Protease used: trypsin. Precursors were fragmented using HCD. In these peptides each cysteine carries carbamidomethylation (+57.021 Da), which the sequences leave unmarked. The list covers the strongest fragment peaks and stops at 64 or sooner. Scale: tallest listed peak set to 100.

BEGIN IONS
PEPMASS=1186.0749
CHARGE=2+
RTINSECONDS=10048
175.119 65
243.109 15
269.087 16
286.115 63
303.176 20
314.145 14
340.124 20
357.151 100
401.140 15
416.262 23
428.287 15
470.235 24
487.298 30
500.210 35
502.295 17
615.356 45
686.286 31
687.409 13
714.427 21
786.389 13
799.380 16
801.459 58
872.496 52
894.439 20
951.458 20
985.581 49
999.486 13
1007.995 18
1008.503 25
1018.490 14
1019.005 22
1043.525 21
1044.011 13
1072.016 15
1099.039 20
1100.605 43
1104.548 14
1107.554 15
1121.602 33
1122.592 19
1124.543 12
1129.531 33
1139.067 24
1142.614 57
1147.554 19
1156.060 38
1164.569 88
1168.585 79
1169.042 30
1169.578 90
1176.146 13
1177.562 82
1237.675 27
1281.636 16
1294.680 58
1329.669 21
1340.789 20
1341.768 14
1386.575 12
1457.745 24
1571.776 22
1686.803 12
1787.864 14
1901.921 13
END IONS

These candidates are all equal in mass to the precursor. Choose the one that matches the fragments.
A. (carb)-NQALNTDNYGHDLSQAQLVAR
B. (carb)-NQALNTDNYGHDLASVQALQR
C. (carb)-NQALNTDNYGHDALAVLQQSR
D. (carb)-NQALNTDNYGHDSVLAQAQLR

Select B ((carb)-NQALNTDNYGHDLASVQALQR).

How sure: secure
Assigned peaks: 357.151 (b3), 1177.562 (prec-NH3++), 175.119 (y1), 286.115 (b2), 1294.680 (y12), 801.459 (y7), 872.496 (y8), 985.581 (y9), 615.356 (y5), 1100.605 (y10), 487.298 (y4), 1237.675 (y11), 1008.503 (y18++ 13C), 1457.745 (y13), 470.235 (b4), 416.262 (y3), 1571.776 (y14), 1043.525 (y19++), 714.427 (y6), 894.439 (y16++), 303.176 (y2), 340.124 (b3-NH3), 951.458 (y17++), 1007.995 (y18++), 269.087 (b2-NH3), 1107.554 (y20++), 1787.864 (y16), 999.486 (y18-NH3++), 786.389 (y14++), 1901.921 (y17), 1386.575 (b12), 1686.803 (y15)